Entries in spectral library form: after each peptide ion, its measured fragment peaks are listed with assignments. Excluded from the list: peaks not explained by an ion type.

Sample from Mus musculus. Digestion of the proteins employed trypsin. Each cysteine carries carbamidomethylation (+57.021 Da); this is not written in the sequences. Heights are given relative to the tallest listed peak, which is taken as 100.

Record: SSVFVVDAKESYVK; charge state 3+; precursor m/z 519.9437
102.055 26 Imm-E
120.081 100 Imm-F
129.102 65 y1-18
130.086 19 y1-17
136.076 59 Imm-Y
147.076 33 a2
147.113 29 y1
157.060 9 b2-18
175.071 18 b2
256.129 18 b3-18
412.728 9 y7^2
470.242 14 y8^2
496.274 9 y4
569.310 15 y10^2
625.317 12 y5
642.843 17 y11^2
753.417 9 y6
824.445 13 y7
939.482 29 y8
1038.554 27 y9
Probability correct: 99%